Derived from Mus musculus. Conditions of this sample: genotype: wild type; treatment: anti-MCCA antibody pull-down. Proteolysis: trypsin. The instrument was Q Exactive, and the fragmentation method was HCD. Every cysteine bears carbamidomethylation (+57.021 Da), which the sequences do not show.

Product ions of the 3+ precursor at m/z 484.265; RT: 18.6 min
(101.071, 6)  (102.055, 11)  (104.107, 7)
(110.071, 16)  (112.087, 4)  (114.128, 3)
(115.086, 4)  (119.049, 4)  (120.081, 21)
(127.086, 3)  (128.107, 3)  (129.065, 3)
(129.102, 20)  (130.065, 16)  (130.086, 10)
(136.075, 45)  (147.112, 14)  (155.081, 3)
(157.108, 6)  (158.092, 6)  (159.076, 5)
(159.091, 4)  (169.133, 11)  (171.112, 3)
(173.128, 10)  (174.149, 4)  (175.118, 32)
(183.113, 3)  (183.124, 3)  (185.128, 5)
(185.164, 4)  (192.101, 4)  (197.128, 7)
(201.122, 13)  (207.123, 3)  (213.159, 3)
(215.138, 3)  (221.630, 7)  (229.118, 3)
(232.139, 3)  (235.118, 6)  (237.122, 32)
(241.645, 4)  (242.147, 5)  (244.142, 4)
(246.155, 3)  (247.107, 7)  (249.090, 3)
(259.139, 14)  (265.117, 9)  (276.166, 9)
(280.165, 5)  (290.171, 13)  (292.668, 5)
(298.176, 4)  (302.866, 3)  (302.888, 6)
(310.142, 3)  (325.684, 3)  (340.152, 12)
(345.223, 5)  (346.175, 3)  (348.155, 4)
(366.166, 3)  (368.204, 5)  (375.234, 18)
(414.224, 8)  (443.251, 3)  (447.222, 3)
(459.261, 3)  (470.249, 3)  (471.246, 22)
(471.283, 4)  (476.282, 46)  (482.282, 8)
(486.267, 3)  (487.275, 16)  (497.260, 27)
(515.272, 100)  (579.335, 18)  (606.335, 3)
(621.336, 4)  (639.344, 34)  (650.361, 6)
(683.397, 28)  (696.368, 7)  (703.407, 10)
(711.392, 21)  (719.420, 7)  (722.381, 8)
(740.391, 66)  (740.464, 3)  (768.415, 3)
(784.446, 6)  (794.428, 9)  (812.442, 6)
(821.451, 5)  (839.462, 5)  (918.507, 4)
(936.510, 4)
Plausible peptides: {"RAWTPVTYTVTR": "99%"}
Modified residues: none
Chemical formula: C66H103N19O18
Calculated mass: 1449.7728 Da
Share of listed intensity explained: 63%
Backbone bonds with an ion: 9 of 11
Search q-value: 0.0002
Species: Mus musculus
Neutral mass: 1449.773 Da
Fragment matches: immonium R-NH3 = 112.087, immonium Y = 136.075, y1-H2O = 157.108, y1-NH3 = 158.092, immonium W = 159.091, internal-PV-CO = 169.133, internal-VT-CO = 173.128, y1 = 175.118, internal-VT-H2O = 183.113, internal-PV = 197.128, internal-VT = 201.122, internal-TY-CO = 237.122, internal-TY-H2O = 247.107, y2-NH3 = 259.139, internal-TY = 265.117, y2 = 276.166, internal-TPV-H2O = 280.165, internal-TPV = 298.176, internal-TYT-H2O = 348.155, internal-TYT = 366.166, y3 = 375.234, b3 = 414.224, y4 = 476.282, a4 = 487.275, b4-H2O = 497.260, b4 = 515.272, y5-H2O = 621.336, y5 = 639.344, a6 = 683.397, b6 = 711.392, y6-H2O = 722.381, y6 = 740.391, a7 = 784.446, b7-H2O = 794.428, b7 = 812.442, y7-H2O = 821.451, y7 = 839.462, y8-H2O = 918.507, y8 = 936.510